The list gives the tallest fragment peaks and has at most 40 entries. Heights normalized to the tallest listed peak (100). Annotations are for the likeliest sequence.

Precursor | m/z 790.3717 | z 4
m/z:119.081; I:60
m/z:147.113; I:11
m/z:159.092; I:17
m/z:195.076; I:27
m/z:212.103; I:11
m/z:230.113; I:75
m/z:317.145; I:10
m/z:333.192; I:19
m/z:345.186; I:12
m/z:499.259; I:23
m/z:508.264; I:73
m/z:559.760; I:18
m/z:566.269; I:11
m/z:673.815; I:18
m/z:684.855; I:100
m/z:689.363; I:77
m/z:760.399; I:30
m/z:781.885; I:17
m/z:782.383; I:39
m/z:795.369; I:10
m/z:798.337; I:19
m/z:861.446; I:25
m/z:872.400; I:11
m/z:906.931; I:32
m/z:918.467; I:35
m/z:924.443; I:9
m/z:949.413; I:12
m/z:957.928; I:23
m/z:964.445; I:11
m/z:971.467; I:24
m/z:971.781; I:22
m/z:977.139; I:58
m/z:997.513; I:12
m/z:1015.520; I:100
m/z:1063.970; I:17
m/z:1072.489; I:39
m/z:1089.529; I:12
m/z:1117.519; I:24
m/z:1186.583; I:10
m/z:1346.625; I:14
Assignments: 147.11 is y1, 159.09 is W immonium, 212.10 is b2-H2O, 230.11 is b2, 317.15 is b3, 333.19 is y2, 345.19 is y6^2, 499.26 is y10-H2O^2, 508.26 is y10^2, 559.76 is b10^2, 673.82 is b12^2, 689.36 is y6, 760.40 is y7, 795.37 is b8, 861.45 is y8, 906.93 is y18^2, 918.47 is y9, 924.44 is y26^3, 964.45 is y19^2, 997.51 is y10-H2O, 1015.52 is y10, 1063.97 is b20-NH3^2, 1072.49 is b20^2, 1186.58 is y12, 1346.63 is b12
Candidate: TQSAGNHVWHIDPDKGNDGNPGTAPSTAWK (prob. 0.99)
Formula: C136H200N42O46 | Calculated mass: 3157.4602 Da | Source protein: Alpha-1,3-galactosidase A (glaA, B2UL12) | Position in protein: 31-60 | Observed mass: 3157.458 Da | Stretches of unproven order: T1-Q2, G5-V8, W9-H10, P13-D18, G19-N20, P25-A28

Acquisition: Organism(s): Akkermansia muciniphila ATCC BAA-835. Sample details: strain: MucT (ATCC BAA-835); material: cells; medium: basal medium; treatment: vehicle control; time: 12 h. enzyme=trypsin. Mass spectrometer: Orbitrap Exploris 480. Fragmentation method: HCD.